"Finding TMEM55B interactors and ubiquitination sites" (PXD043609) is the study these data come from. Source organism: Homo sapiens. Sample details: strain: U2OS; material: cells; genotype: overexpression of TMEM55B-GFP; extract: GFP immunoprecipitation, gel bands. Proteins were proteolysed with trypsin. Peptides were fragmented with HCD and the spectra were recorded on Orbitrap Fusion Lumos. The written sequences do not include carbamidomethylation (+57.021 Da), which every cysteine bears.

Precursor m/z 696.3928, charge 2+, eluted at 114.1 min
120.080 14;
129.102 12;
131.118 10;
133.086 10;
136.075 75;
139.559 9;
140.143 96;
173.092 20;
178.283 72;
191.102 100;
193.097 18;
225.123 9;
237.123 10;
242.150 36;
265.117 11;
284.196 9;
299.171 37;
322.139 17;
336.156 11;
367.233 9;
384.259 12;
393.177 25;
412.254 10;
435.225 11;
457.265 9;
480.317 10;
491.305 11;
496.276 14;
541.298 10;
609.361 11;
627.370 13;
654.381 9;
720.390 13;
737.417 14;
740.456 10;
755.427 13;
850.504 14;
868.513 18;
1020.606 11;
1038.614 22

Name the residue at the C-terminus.
Alanine, written A.

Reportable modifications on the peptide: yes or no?
Negative.

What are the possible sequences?
LQGLLETLLGYTA (0.98)

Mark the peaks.
191.10 = y2 +TA; 242.15 = b2 +LQ; 299.17 = b3 +G; 412.25 = b4 +L; 654.38 = b6 +LE; 755.43 = b7 +T; 868.51 = b8 +L; 1038.61 = b10 +LG; 173.09 = y2-H2O; 336.16 = y3-H2O; 393.18 = y4-H2O; 720.39 = y7-H2O; 225.12 = b2-NH3; 737.42 = b7-H2O; 850.50 = b8-H2O; 1020.61 = b10-H2O; 384.26 = a4; 237.12 = YT-CO internal; 265.12 = YT internal; 284.20 = GLL internal; 322.14 = GYT internal; 435.23 = LGYT internal; 457.27 = LLET internal; 136.08 = imm(Y)